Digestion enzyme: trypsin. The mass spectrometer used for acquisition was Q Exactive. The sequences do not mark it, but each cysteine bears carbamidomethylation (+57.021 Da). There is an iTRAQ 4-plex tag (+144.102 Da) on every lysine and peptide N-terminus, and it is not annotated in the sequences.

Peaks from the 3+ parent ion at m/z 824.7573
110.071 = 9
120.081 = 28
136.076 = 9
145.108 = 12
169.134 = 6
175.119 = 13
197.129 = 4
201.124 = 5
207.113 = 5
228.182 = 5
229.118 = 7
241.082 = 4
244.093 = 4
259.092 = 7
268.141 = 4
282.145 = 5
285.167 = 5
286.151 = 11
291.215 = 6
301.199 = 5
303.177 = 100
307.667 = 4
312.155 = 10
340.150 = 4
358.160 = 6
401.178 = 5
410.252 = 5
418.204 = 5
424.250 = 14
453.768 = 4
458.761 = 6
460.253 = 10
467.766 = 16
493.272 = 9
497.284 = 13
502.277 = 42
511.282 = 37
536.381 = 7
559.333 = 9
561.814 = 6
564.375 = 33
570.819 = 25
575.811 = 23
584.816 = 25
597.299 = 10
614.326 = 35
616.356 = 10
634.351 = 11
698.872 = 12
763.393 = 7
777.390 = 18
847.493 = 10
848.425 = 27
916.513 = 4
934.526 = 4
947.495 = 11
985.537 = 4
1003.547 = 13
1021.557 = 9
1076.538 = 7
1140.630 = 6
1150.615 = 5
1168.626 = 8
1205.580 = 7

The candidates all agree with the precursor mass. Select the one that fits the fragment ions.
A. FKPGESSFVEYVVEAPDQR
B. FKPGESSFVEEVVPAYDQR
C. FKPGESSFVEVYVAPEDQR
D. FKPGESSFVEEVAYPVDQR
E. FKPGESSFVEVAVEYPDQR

Best fit: D
Ion types: b and y; matched: 16 for A, 19 for B, 16 for C, 22 for D and 16 for E.

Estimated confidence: 0.99
Peak identities: 175.12 y1, 303.18 y2, 418.20 y3, 614.33 y5, 307.67 y5^2, 777.39 y6, 848.43 y7, 947.50 y8, 1076.54 y9, 1205.58 y10, 564.38 b2, 847.49 b5, 424.25 b5^2, 934.53 b6, 467.77 b6^2, 1021.56 b7, 511.28 b7^2, 1168.63 b8, 584.82 b8^2, 634.35 b9^2, 698.87 b10^2, 763.39 b11^2, 285.17 y2-H2O, 286.15 y2-NH3, 401.18 y3-NH3, 597.30 y5-NH3, 916.51 b6-H2O, 458.76 b6-H2O^2, 1003.55 b7-H2O, 502.28 b7-H2O^2, 1150.62 b8-H2O, 575.81 b8-H2O^2, 536.38 a2, 1140.63 a8, 169.13 int. PV-CO, 197.13 int. PV, 201.12 int. VE-CO, 229.12 int. VE, 241.08 int. EE-H2O, 244.09 int. DQ, 259.09 int. EE, 312.16 int. PVD, 340.15 int. VEE-H2O, 358.16 int. VEE, 120.08 immonium F, 136.08 immonium Y, 145.11 whole tag